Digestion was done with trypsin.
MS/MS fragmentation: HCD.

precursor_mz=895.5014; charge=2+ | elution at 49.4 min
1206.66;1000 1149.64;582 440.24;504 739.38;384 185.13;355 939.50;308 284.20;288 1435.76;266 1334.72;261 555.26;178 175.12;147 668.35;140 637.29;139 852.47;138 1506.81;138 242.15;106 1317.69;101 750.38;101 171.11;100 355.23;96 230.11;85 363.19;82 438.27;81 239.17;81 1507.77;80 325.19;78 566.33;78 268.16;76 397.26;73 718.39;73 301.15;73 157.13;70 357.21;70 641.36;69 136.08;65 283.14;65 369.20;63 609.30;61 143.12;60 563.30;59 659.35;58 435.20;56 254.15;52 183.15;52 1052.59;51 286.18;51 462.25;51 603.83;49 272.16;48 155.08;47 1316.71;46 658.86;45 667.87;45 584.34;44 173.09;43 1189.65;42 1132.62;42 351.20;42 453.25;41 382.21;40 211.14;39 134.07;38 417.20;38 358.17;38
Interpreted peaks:
- 175.12: y1
- 369.20: y3
- 440.24: y4
- 555.26: y5
- 668.35: y6
- 739.38: y7
- 852.47: y8
- 939.50: y9
- 1052.59: y10
- 1149.64: y11
- 1206.66: y12
- 603.83: y12++
- 1334.72: y13
- 667.87: y13++
- 1435.76: y14
- 718.39: y14++
- 1506.81: y15
- 185.13: b2
- 284.20: b3
- 355.23: b4
- 584.34: b6
- 641.36: b7
- 1132.62: y11-NH3
- 1316.71: y13-H2O
- 1317.69: y13-NH3
- 658.86: y13-H2O++
- 659.35: y13-NH3++
- 438.27: b5-H2O
- 566.33: b6-H2O
- 157.13: a2
- 143.12: internal AV-CO
- 155.08: internal GP
- 171.11: internal AV
- 173.09: internal AT
- 183.15: internal PI-CO
- 211.14: internal PI
- 230.11: internal TQ
- 242.15: internal AVA
- 254.15: internal VAT-H2O
- 268.16: internal GPI
- 272.16: internal VAT
- 283.14: internal QGP
- 301.15: internal ATQ
- 358.17: internal ATQG
Peptide: IAVATQGPISIAIDAGHR, 0.99
Molecular formula: C78H132N24O24
Calculated mass: 1788.9846 Da
Share of listed intensity explained: 84%
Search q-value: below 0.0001